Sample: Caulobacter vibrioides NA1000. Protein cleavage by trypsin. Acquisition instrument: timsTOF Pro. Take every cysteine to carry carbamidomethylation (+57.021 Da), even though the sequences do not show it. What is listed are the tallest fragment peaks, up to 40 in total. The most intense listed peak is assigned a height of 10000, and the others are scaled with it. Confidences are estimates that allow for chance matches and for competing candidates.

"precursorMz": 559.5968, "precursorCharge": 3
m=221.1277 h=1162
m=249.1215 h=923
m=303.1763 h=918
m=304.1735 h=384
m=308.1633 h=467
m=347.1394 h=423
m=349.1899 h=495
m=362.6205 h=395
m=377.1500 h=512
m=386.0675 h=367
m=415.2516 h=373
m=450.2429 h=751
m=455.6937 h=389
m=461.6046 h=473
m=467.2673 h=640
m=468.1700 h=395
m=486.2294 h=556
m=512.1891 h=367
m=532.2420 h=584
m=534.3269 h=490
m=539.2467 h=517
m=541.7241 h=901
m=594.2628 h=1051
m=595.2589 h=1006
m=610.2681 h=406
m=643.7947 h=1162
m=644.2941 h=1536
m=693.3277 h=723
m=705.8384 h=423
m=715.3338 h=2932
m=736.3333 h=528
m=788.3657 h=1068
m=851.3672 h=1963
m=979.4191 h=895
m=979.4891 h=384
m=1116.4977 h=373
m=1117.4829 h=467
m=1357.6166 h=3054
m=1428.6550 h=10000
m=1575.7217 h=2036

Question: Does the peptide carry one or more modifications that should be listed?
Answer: The answer is no.

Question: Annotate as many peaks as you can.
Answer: y3 303.1763, y5 532.2420, y7 736.3333, y8 851.3672, y9 979.4191, y11^2+ 594.2628, y12^2+ 643.7947, y13 1357.6166, y14 1428.6550, y15 1575.7217, y15^2+ 788.3657, b2 249.1215, a2 221.1277, y12^2+ iso1 644.2941

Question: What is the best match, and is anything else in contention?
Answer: TFAAVAHQDGFNDGAR
Probability correct: 99%

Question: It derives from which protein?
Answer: SAM-dependent methyltransferase (CCNA_02530, A0A0H3CA07), residues 96 to 111.